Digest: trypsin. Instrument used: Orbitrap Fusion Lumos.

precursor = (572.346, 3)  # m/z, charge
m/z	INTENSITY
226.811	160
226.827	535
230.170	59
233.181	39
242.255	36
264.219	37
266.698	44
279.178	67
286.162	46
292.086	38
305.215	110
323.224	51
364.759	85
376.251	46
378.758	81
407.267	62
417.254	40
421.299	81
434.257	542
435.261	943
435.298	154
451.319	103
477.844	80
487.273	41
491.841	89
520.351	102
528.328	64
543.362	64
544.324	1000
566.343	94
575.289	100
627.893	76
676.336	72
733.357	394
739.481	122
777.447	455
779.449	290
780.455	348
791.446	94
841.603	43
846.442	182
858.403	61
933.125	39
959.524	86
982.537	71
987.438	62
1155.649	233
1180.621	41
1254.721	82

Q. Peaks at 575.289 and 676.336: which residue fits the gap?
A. Gap: 101.047 | Match: threonine (T) | Residue mass: 101.048

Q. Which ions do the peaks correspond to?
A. 305.22: tag ion | 378.76: b4++ | 435.30: b5++ | 491.84: b6++ | 520.35: b7++ | 543.36: b2-NH3+ | 566.34: prec-H2O+++ | 575.29: y6+ | 627.89: b10++ | 676.34: y7+ | 733.36: y8+ | 739.48: b4-NH3+ | 846.44: y9+ | 959.52: y10+ | 1155.65: y12+ | 1254.72: y13+

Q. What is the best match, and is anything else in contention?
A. (+304.21)-RVPVLIGTGGTNAR (99%)

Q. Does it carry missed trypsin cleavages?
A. Cleavage did not occur after R1; the total is 1.

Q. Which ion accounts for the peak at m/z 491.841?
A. Peak at m/z 491.841, assigned b6++: the first 6 residues (RVPVLI), charge 2+.

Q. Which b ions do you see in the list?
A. b4, b5, b6, b7 and b10.

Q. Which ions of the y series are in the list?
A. y6, y7, y8, y9, y10, y12 and y13.